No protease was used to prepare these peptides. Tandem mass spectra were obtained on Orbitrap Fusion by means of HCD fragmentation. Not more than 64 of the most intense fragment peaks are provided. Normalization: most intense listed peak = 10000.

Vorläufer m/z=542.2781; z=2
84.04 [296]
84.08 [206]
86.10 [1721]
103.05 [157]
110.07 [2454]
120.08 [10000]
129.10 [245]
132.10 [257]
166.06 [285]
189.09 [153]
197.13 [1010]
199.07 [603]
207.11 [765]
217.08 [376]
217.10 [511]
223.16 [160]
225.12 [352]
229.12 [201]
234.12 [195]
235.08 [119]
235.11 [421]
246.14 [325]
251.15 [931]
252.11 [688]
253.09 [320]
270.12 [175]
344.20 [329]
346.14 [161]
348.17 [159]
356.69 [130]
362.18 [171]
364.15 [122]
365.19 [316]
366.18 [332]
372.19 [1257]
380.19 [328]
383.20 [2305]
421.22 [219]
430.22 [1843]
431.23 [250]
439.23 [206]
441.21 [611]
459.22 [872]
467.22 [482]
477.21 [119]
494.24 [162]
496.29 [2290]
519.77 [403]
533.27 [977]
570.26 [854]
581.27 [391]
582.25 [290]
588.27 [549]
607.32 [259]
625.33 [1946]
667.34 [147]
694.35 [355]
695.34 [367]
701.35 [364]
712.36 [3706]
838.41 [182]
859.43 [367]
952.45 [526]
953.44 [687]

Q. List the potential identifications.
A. [-17.0265]-QLFSEIHNL [high]

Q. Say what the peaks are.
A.
120.08: imm. F
712.36: y6
110.07: imm. H
383.20: y3
496.29: y4
625.33: y5
430.22: y7^2
86.10: imm. L/I
372.19: b3
197.13: a2
533.27: prec-H2O^2
251.15: int. IH
459.22: b4
570.26: b5-H2O
207.11: b2-H2O
252.11: int. HN
441.21: b4-H2O
199.07: int. SE-H2O
588.27: b5
952.45: b8
217.10: int. FS-H2O
467.22: int. SEIH
235.11: int. FS
217.08: int. SE
859.43: y7
695.34: y6-NH3
701.35: b6
694.35: y6-H2O
225.12: b2
366.18: y3-NH3
344.20: a3
380.19: int. EIH
246.14: y2
365.19: y3-H2O
84.04: a1
607.32: y5-H2O
132.10: y1
431.23: a4
421.22: y7-H2O^2
229.12: y2-NH3
838.41: b7
362.18: int. EIH-H2O
494.24: int. EIHN
346.14: int. FSE-H2O
223.16: int. IH-CO
189.09: int. SE-CO
356.69: y6^2
364.15: int. FSE

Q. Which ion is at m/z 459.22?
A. Peak m/z 459.22 -> b4: the first 4 residues (QLFS), charge 1+.